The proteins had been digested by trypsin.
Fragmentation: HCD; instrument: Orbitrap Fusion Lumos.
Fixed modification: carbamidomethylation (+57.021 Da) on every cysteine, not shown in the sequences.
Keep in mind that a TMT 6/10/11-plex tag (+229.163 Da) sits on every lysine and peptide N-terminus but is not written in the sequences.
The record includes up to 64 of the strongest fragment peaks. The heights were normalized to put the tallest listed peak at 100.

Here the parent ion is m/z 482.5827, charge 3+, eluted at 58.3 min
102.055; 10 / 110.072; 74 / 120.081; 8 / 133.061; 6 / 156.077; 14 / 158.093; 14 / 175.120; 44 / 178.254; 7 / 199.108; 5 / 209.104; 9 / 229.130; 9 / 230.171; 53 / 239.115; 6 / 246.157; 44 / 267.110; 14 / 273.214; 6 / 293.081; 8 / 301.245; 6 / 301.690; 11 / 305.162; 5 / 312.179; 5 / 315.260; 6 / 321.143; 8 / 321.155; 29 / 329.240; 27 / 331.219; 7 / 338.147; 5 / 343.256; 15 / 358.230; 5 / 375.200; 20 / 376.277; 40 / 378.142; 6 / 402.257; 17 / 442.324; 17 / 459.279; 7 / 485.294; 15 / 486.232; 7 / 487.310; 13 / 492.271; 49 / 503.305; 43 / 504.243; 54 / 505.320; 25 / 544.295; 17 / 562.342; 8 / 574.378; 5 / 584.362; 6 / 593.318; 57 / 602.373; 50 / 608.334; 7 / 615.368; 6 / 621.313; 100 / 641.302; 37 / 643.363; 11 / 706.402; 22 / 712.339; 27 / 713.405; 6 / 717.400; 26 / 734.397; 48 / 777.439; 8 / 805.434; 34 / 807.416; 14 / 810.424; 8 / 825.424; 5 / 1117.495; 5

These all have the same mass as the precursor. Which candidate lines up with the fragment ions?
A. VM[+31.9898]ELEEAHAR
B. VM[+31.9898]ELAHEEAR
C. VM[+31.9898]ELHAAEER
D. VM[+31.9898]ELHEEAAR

Option B.

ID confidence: 0.90
Peak identities:
102.06	immonium E
110.07	immonium H
158.09	y1-NH3
175.12	y1
209.10	internal AH
229.13	y2-NH3
230.17	cleaved tag
239.12	internal HE-CO
246.16	y2
267.11	internal HE
293.08	internal M[+31.9898]E
301.25	a1
321.16	y5²⁺
329.24	b1
338.15	internal AHE
375.20	y3
486.23	y4-H2O
492.27	b2
504.24	y4
593.32	a3
621.31	b3
641.30	y5
706.40	a4
712.34	y6
734.40	b4
777.44	a5
805.43	b5
807.42	y7-H2O
825.42	y7
1117.50	y9